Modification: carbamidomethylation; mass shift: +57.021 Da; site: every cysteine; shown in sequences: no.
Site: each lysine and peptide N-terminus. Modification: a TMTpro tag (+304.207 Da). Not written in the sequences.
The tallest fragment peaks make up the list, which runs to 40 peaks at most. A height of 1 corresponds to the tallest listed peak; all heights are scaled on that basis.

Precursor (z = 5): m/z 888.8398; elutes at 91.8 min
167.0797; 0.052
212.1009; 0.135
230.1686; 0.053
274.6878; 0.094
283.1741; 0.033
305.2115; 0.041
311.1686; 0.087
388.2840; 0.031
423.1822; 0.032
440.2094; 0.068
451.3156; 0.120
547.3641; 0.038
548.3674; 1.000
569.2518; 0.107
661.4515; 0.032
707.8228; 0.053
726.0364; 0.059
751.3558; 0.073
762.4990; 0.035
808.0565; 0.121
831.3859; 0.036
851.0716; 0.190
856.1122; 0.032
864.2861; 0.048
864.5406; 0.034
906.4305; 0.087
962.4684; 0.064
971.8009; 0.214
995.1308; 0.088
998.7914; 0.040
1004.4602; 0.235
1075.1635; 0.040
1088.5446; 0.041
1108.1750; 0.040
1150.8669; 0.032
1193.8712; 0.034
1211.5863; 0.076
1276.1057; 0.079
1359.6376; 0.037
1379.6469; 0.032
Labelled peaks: 212.1009 is int(PN) | 274.6878 is y2(2+) | 305.2115 is cleaved tag | 311.1686 is int(VPN) | 440.2094 is int(PNVE) | 451.3156 is y1 | 548.3674 is y2 | 569.2518 is int(PNVEE) | 661.4515 is y3 | 707.8228 is b9(2+) | 726.0364 is b13(3+) | 762.4990 is y4 | 808.0565 is b15(3+) | 851.0716 is b16(3+) | 1004.4602 is b20(3+) | 1088.5446 is b13(2+) | 1150.8669 is b24(3+) | 1193.8712 is b25(3+) | 1211.5863 is b15(2+) | 1276.1057 is b16(2+)
Potential peptides: {"GHREEEQEDLTKDMDEPS[Phospho]PVPNVEEVTLPK": "90%"}
Modified residues: phosphorylation on S18
Formula: C169[13C]21H307N42[15N]6O68PS
Matched intensity: 70%
Cleavages seen: 11 of 29
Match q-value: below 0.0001
Stretches of unproven order: G1-D9, L10-D13, M14-D15, P17-V20, P21-E24

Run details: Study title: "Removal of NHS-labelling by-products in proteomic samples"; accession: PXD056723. Organisms in this study: Homo sapiens and Bos taurus. Sample details: strain: Expi293; material: cell line tryptic peptides; treatment: pooled quench conditions; extract: phosphopeptide enriched (Zr IMAC); pooled channels: Tris, hydroxylamine, methylamine quench. Digestion: trypsin. How were the spectra acquired? On Orbitrap Ascend, using HCD.